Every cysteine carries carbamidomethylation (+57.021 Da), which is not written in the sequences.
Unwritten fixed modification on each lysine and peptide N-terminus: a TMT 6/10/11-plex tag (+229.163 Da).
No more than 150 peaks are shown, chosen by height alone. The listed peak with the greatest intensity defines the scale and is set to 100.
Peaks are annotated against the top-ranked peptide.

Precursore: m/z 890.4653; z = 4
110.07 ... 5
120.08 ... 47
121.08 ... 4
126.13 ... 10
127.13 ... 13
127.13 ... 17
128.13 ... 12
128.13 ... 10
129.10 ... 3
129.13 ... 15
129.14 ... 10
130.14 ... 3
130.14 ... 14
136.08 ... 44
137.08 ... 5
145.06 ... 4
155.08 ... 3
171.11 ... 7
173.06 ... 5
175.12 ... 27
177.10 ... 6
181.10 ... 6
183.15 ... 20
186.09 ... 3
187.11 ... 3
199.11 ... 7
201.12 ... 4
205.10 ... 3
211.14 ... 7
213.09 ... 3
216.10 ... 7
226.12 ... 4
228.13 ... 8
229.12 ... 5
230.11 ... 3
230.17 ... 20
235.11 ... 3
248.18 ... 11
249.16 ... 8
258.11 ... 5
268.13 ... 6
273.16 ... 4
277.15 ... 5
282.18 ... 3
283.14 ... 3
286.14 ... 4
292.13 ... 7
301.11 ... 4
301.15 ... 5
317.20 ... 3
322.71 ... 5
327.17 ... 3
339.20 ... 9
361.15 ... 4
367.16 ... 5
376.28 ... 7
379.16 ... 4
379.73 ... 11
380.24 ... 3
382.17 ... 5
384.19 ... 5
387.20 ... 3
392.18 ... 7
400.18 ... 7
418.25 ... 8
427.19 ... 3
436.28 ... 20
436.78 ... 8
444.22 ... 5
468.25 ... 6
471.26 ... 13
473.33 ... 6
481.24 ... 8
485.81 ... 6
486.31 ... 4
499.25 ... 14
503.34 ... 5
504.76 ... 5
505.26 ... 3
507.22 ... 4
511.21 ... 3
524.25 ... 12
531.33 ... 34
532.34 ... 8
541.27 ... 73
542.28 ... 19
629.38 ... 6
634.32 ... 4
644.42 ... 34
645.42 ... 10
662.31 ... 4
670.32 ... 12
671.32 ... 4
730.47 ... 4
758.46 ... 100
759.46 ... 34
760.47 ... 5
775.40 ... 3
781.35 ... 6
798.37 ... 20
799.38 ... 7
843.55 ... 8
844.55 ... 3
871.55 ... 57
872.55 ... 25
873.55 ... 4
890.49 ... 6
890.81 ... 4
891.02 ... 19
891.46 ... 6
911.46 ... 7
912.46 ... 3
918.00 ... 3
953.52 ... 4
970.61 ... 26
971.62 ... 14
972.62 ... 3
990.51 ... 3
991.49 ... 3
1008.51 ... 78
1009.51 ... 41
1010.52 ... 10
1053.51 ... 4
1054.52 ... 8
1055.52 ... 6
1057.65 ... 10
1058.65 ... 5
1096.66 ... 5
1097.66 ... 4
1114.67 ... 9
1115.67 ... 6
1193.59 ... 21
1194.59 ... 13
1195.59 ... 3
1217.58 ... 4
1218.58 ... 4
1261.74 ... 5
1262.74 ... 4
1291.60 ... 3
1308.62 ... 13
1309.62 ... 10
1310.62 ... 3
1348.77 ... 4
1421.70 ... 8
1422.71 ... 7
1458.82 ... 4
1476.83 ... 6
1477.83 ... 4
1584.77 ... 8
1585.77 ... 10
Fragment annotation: 175.12 [y1+ +R], 387.20 [y3+ +PD], 444.22 [y4+ +G], 541.27 [y5+ +P], 670.32 [y6+ +E], 798.37 [y7+ +Q], 911.46 [y8+ +I], 1008.51 [y9+ +P], 504.76 [y9++], 1193.59 [y11+ +GQ], 1308.62 [y12+ +D], 1421.70 [y13+ +L], 1584.77 [y14+ +Y], 317.20 [b1+ +S], 418.25 [b2+ +T], 531.33 [b3+ +L], 644.42 [b4+ +L], 758.46 [b5+ +N], 871.55 [b6+ +L], 970.61 [b7+ +V], 1057.65 [b8+ +S], 1114.67 [b9+ +G], 1261.74 [b10+ +F], 1348.77 [b11+ +S], 1476.83 [b12+ +Q], 427.19 [y4-NH3+], 524.25 [y5-NH3+], 781.35 [y7-NH3+], 991.49 [y9-NH3+], 1291.60 [y12-NH3+], 1096.66 [b9-H2O+], 1458.82 [b12-H2O+], 503.34 [a3+], 730.47 [a5+], 843.55 [a6+], 145.06 [int SG], 155.08 [int PG], 171.11 [int PT-CO], 173.06 [int DG], 177.10 [int GF-CO], 181.10 [int PT-H2O], 183.15 [int PI-CO], 186.09 [int GQ], 187.11 [int VS], 199.11 [int PT], 201.12 [int LD-CO], 205.10 [int GF], 211.14 [int PI], 213.09 [int PD], 216.10 [int SQ], 226.12 [int QP], 228.13 [int LN], 229.12 [int LD], 230.11 [int QE-CO], 235.11 [int FS], 249.16 [int YL-CO], 258.11 [int QE], 268.13 [int PTS-H2O], 277.15 [int YL], 283.14 [int GQP], 286.14 [int PTS], 292.13 [int SGF], 301.11 [int DGQ], 301.15 [int SGGV], 327.17 [int QPT], 339.20 [int QPI], 367.16 [int PGPD], 379.16 [int SGFS], 392.18 [int YLD], 400.18 [int PTSGG], 468.25 [int PIQE], 499.25 [int PTSGGV], 120.08 [immonium F], 136.08 [immonium Y], 230.17 [whole tag], 126.13 [tag reporter], 127.13 [tag reporter], 127.13 [tag reporter], 128.13 [tag reporter], 128.13 [tag reporter], 129.13 [tag reporter], 129.14 [tag reporter], 130.14 [tag reporter], 130.14 [tag reporter], 121.08 [immonium F M+1], 137.08 [immonium Y M+1], 505.26 [y9++ M+1], 532.34 [b3+ M+1], 542.28 [y5+ M+1], 645.42 [b4+ M+1], 671.32 [y6+ M+1], 759.46 [b5+ M+1], 760.47 [b5+ M+2], 799.38 [y7+ M+1], 844.55 [a6+ M+1], 872.55 [b6+ M+1], 873.55 [b6+ M+2], 912.46 [y8+ M+1], 971.62 [b7+ M+1], 972.62 [b7+ M+2], 1009.51 [y9+ M+1], 1010.52 [y9+ M+2], 1058.65 [b8+ M+1], 1097.66 [b9-H2O+ M+1], 1115.67 [b9+ M+1], 1194.59 [y11+ M+1], 1195.59 [y11+ M+2], 1262.74 [b10+ M+1], 1309.62 [y12+ M+1], 1310.62 [y12+ M+2], 1422.71 [y13+ M+1], 1477.83 [b12+ M+1], 1585.77 [y14+ M+1]
Ranked matches:
#1 STLLNLVSGFSQPTSGGVYLDGQPIQEPGPDR, firm, 99%
Molecular formula: C154[13C]4H249N40[15N]O52; Calculated mass: 3557.8205 Da; Precursor error: +3.3 ppm; Explained intensity: 85%; Bond coverage: 24 of 31; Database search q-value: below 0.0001; Source protein: Nitrate import ATP-binding protein NrtD (nrtD, P38046); Residues: 60-91; Precursor neutral mass: 3557.832 Da; Residues whose order the peaks leave open: P13-V18, G22-Q23, P30-D31

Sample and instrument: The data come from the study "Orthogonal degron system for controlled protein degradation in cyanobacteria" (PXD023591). The sample was prepared from Synechococcus elongatus PCC 7942 = FACHB-805. Sample details: strain: PCC 7942; method: TMT labelling, nanoLC-MS/MS Q Exactive HF-X, HCD DDA; mixed conditions: uninduced, 2 h induced, 4 h induced degron system (3 replicates each). Digestion protease: trypsin.